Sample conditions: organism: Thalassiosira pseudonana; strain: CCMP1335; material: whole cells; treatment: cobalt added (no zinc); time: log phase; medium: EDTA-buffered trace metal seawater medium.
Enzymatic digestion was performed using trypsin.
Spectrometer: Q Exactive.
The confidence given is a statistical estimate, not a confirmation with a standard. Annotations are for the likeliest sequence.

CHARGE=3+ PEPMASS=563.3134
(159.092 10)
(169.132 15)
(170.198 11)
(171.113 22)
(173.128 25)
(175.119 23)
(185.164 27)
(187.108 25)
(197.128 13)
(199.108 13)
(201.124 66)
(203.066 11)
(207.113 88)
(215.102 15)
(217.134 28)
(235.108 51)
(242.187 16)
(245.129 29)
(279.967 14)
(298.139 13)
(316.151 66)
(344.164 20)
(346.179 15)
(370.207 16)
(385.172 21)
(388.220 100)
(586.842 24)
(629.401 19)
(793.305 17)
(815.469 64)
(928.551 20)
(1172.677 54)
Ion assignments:
* 171.113 = int(TP-CO)
* 173.128 = a(2)
* 187.108 = y(2)-NH3
* 199.108 = int(TP)
* 201.124 = b(2)
* 203.066 = int(SD)
* 215.102 = int(DV)
* 217.134 = int(PF-CO)
* 242.187 = int(LK)
* 245.129 = int(PF)
* 298.139 = b(3)-H2O
* 316.151 = b(3)
* 346.179 = int(TPF)
* 370.207 = y(4)-H2O
* 388.220 = y(4)
* 586.842 = y(11)^2
* 629.401 = y(6)
* 815.469 = y(8)
* 928.551 = y(9)
* 1172.677 = y(11)
Suggested sequence: ISDVTPFLADLKPSGK
Posterior probability: 0.90
Modified residues: none | Formula: C77H126N18O24 | Mass error: -0.5 ppm | Protein: dihydroxy-acid dehydratase (DAD1, B8C011) | Position in protein: 344-359 | Order not shown by the fragments: I1-S2, V4-T5, P6-F7, A9-D10, L11-K12, P13-K16